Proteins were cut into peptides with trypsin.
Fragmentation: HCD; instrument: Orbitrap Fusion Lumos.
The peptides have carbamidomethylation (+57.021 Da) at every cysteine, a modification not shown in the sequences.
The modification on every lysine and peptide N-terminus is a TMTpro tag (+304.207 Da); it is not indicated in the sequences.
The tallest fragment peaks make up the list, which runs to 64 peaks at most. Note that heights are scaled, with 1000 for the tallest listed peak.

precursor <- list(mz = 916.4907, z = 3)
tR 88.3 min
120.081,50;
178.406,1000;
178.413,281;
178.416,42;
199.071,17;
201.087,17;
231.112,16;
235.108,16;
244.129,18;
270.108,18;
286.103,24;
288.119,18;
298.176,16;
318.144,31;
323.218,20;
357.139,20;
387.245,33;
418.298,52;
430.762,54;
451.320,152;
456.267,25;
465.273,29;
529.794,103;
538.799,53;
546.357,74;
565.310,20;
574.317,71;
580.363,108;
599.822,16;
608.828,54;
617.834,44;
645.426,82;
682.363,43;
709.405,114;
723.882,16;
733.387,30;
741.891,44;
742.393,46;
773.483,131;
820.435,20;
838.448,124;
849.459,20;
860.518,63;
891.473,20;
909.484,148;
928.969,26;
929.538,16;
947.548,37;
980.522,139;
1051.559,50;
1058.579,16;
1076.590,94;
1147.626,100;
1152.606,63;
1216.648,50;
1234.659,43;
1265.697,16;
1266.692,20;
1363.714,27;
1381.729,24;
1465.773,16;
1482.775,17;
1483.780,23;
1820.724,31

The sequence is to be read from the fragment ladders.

The 3+ precursor at m/z 916.4907 corresponds to a neutral mass of 2746.450 Da.

y series, C-terminal end first, starting from the mass of water plus a proton (19.018):
y1 451.320: +432.302 = K(+304.21)
y2 580.363: +129.043 = E
y3 709.405: +129.042 = E
y4 838.448: +129.043 = E
y5 909.484: +71.036 = A
y6 980.522: +71.038 = A
y7 1051.559: +71.037 = A
y8 1152.606: +101.047 = T
y9 1265.697: +113.091 = L/I
Gap between the last y ion and the whole peptide (MH+): 1481.76 = a gap, not read here

b series, read from the N-terminus, starting from a proton (1.007):
b1 418.298: +417.291 = L/I with the terminal +304.21
b2 546.357: +128.059 = Q
b3 645.426: +99.069 = V
b4 773.483: +128.057 = Q
b5 860.518: +87.035 = S
b6 947.548: +87.030 = S
b7 1076.590: +129.042 = E
b8 1147.626: +71.036 = A
b9 1234.659: +87.033 = S
b10 1381.729: +147.070 = F
b11 1482.775: +101.046 = T

Peptide matched to the spectrum: IQVQSSEASFTLTAAAEEEK, computed mass 2746.452 Da. Note that the steps do not separate L from I.

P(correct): 99%
Ion assignments: immonium F = 120.081, int EA = 201.087, int SF = 235.108, int TAA = 244.129, int SEA-H2O = 270.108, int SEA = 288.119, b1+ = 418.298, y1+ = 451.320, b2+ = 546.357, y2+ = 580.363, b3+ = 645.426, y3+ = 709.405, b4+ = 773.483, y4-H2O+ = 820.435, y4+ = 838.448, b5+ = 860.518, y5-H2O+ = 891.473, y5+ = 909.484, b6-H2O+ = 929.538, b6+ = 947.548, y6+ = 980.522, y7+ = 1051.559, b7-H2O+ = 1058.579, b7+ = 1076.590, b8+ = 1147.626, y8+ = 1152.606, b9-H2O+ = 1216.648, b9+ = 1234.659, y9+ = 1265.697, y9+ 13C = 1266.692, b10-H2O+ = 1363.714, b10+ = 1381.729, b11+ = 1482.775, b11+ 13C = 1483.780